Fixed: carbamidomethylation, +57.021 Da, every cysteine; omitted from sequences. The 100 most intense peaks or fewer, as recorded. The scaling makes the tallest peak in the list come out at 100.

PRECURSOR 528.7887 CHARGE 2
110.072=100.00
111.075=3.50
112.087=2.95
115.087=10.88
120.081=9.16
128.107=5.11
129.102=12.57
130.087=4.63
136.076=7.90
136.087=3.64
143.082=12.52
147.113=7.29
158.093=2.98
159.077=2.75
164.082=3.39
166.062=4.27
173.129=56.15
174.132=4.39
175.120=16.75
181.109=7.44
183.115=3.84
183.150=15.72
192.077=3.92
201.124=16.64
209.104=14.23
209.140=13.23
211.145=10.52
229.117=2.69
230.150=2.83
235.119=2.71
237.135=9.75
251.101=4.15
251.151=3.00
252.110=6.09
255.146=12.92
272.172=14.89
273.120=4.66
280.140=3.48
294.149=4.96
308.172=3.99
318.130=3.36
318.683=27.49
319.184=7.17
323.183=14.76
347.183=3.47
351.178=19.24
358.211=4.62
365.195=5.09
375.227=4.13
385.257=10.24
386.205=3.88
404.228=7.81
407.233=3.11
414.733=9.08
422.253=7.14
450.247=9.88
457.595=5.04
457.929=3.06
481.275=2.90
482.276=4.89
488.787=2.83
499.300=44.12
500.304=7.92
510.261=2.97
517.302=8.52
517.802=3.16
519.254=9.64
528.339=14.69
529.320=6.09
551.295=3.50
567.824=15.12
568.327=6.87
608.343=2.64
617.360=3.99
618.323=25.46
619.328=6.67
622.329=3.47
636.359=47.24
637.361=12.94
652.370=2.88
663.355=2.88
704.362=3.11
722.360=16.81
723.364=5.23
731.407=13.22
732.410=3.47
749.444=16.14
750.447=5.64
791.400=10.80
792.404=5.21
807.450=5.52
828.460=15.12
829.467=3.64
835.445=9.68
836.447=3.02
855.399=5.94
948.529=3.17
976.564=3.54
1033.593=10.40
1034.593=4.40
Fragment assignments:
y1 +R	175.120
y3 +TQ	404.228
y4 +D	519.254
y5 +V	618.323
y6 +L	731.407
y7 +P	828.460
y7(2+)	414.733
b2 +ID	229.117
y1-NH3	158.093
a2	201.124
immonium R-NH3	112.087
y5 isotope	619.328
y6 isotope	732.410
y7 isotope	829.467
Assignment: IDPLVDTQR
How sure: 45%
Other candidates: LDPLVDTQR (45%)
Further peaks fit a co-eluting peptide: AAAHVTGGGLLHNLPR (3+, m/z 528.63): b2 143.082, y2 272.172, b4 351.178, y3 385.257, b5 450.247, y4 499.300, b6 551.295, y5 636.359, b9 722.360, y6 749.444, b10 835.445, b11 948.529, y10 1033.593

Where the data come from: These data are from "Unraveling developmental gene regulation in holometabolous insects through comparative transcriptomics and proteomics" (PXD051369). Sample species: Bombyx mori. Sample details: material: whole animal; time: pupa, day 3 post-pupation; stage: pupa. The protein sample was treated with trypsin for digestion. Mass spectrometer: Orbitrap Exploris 480. Fragmentation method: HCD.